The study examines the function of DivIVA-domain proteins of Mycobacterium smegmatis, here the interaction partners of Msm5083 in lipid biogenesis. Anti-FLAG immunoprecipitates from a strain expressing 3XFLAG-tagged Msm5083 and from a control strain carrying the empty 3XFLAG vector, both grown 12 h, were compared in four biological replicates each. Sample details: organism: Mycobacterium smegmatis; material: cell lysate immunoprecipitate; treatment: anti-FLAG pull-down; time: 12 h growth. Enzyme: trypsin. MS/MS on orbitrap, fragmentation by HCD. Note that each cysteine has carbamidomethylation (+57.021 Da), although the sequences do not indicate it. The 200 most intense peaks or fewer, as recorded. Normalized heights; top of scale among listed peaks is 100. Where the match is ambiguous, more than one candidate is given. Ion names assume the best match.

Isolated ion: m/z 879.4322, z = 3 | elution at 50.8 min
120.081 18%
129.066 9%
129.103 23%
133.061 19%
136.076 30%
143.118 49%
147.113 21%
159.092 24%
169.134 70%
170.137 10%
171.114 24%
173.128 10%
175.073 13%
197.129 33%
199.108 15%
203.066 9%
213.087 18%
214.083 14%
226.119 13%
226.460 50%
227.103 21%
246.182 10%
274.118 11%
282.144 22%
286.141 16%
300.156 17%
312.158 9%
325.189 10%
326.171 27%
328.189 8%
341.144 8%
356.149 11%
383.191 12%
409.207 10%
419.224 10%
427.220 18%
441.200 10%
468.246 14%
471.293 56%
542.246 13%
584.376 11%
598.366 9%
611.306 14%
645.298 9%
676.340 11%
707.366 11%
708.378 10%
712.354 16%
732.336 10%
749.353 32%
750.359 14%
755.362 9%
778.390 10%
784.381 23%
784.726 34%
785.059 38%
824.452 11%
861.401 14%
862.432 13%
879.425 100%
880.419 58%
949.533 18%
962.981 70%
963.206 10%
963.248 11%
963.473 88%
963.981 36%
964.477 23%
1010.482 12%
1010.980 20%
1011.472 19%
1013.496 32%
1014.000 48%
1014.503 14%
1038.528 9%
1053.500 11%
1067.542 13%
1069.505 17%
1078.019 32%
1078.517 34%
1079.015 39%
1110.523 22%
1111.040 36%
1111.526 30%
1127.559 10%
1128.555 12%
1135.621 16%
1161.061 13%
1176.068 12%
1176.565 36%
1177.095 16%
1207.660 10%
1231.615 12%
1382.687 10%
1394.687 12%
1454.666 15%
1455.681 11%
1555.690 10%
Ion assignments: 962.981: y16++ | 471.293: y4 | 143.118: a2 | 1014.000: y17++ isotope | 1079.015: y18++ 2nd isotope | 1078.517: y18++ isotope | 1078.019: y18++ | 1013.496: y17++ | 136.076: immonium Y | 326.171: internal-LDP | 159.092: immonium W | 171.114: b2 | 129.103: y1-H2O | 147.113: y1 | 949.533: y8 | 427.220: internal-PVET | 1069.505: y18-NH3++ | 286.141: b3 | 1135.621: y9 | 712.354: b7 | 611.306: b6 | 1014.503: y17++ 2nd isotope | 383.191: b4 | 1176.068: y20++ | 584.376: y5 | 325.189: internal-PQV | 1127.559: y19++ | 441.200: internal-DPVE | 246.182: y2 | 312.158: internal-DPV
Candidate: GLDPVETPEEYEAAWHEVLPQVK, confident
Formula: C120H178N28O39
Error: -2.2 ppm
Matched intensity: 35%
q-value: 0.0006
Neutral mass: 2635.275 Da
Order taken from the database: G1-L2, P8-A14, H16-V18, P20-Q21